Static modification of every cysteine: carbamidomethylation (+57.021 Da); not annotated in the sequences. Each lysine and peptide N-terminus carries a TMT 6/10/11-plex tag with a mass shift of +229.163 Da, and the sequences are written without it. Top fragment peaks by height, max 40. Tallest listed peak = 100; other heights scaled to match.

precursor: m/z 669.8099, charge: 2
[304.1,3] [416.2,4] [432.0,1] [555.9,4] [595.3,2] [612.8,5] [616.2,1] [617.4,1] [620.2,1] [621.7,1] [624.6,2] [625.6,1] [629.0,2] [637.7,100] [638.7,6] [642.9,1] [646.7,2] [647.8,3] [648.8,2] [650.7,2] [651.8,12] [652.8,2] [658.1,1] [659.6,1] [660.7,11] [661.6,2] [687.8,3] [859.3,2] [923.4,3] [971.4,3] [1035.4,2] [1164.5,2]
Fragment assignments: y2 +ER = 304.1, y8 = 923.4, b8 = 1035.4, b9 +E = 1164.5, precursor-18^2+ = 660.7
Peptide call: ADGSQM(ox)AEER
Match probability: 45%
Observed mass: 1337.605 Da

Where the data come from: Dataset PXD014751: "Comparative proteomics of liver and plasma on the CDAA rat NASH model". This sample is of Rattus norvegicus origin. Recorded for this sample: strain: Han Wistar (RjHan:WI); time: 12 weeks on diet; diet: CDAA and CSAA animals mixed in one TMT plex. Enzymatic digestion was performed using trypsin. The peptide ions were fragmented by CID; the mass spectrometer was Orbitrap Fusion Lumos. Fragments were measured at unit resolution, so match them within 0.5 m/z.